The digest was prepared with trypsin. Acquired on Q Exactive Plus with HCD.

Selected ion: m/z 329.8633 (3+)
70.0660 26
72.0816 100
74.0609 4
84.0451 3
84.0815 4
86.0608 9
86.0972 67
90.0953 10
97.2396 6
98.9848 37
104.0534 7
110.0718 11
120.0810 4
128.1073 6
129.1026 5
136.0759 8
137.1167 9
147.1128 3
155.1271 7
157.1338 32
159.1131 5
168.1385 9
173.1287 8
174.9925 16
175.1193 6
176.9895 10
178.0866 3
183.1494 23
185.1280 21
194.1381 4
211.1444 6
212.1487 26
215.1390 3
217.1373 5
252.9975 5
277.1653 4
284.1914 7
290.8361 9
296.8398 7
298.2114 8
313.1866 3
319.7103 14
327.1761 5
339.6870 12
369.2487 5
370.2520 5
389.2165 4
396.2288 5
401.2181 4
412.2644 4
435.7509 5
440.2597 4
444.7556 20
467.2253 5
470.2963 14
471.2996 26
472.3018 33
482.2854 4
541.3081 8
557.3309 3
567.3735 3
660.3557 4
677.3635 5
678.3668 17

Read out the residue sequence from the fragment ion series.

For precursor m/z 329.8633 and charge 3+: neutral mass 986.568 Da.

Here is the y series, read from the C-terminus and starting from water plus a proton (19.018):
y1 155.1271: +136.1093 = K(+8.01)
y2 212.1487: +57.0216 = G
y3 327.1761: +115.0274 = D
y4 440.2597: +113.0836 = L/I
y5 541.3081: +101.0484 = T
y6 678.3668: +137.0587 = H
From: last y ion; to: whole peptide (MH+); difference: 309.21 = an unassigned stretch

Result: {309.21}HTLDGK(+8.01), incomplete where a mass is shown. Leu and Ile weigh the same, so both are written L.

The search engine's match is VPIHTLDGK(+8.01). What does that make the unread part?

The gap of 309.21 is VPI, calculated 309.205.
Whole peptide: calculated 986.564 Da, measured 986.568.

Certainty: 99%
Fragment annotation:
- 70.0660: immonium P
- 72.0816: immonium V
- 74.0609: immonium T
- 86.0972: immonium L/I
- 110.0718: immonium H
- 137.1167: y1-H2O+
- 155.1271: y1+
- 183.1494: internal PI-CO
- 194.1381: y2-H2O+
- 211.1444: internal PI
- 212.1487: y2+
- 215.1390: internal TL
- 296.8398: y8+++
- 327.1761: y3+
- 339.6870: y6++
- 396.2288: y7++
- 435.7509: y8-H2O++
- 440.2597: y4+
- 444.7556: y8++
- 467.2253: internal HTLD
- 541.3081: y5+
- 660.3557: y6-H2O+
- 677.3635: internal PIHTLD
- 678.3668: y6+